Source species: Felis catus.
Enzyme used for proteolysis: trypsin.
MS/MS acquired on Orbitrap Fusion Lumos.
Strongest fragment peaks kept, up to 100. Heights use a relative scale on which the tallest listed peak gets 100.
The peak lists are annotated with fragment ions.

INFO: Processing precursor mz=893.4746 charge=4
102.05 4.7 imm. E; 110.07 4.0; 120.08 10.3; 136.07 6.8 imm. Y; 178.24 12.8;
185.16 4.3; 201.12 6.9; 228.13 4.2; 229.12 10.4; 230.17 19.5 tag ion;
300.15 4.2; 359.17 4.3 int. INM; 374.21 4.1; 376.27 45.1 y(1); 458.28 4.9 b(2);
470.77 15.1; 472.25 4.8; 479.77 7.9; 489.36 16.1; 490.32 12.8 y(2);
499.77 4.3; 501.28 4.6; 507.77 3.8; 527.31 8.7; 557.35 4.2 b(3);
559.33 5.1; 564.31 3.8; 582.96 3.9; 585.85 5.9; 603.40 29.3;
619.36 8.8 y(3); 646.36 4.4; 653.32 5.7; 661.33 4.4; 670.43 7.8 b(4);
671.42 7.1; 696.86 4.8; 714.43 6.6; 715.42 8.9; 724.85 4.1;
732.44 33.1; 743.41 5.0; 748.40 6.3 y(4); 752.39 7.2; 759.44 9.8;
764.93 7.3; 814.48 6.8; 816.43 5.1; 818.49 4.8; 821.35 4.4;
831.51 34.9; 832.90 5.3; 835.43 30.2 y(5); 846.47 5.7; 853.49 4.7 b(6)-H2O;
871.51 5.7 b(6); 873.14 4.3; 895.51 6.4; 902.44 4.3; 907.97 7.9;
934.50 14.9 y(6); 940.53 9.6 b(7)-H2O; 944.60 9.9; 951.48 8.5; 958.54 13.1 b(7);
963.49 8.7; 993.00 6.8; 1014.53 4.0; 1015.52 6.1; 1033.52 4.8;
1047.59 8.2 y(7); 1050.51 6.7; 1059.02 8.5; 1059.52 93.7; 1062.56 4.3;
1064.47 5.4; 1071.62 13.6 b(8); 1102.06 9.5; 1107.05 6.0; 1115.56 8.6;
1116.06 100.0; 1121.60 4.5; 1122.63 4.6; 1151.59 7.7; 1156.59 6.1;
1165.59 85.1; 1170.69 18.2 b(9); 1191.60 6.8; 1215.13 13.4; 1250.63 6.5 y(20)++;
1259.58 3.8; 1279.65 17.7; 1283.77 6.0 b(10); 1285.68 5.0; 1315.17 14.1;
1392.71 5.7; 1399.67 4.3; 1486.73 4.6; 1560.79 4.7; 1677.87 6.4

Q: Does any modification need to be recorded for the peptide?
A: Yes. Modification(s): a TMT 6/10/11-plex tag on the N-terminus, carbamidomethylation on C20 and a TMT 6/10/11-plex tag on K28.

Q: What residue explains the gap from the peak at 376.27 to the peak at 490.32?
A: The gap amounts to 114.05; the matching residue is asparagine (N) at residue mass 114.04.

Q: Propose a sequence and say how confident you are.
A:
#1 (+229.16)-LDVLSNSLVINMLQSSYGTC(+57.02)VLVSEENK(+229.16)	secure, 99%
Probably mixed in: (+229.16)-ELQSEFVEVMNEIWANDQIR (3+), giving b(5) 816.43, y(7) 902.44, b(6) 963.49, y(8) 1015.52, b(7) 1062.56, b(8) 1191.60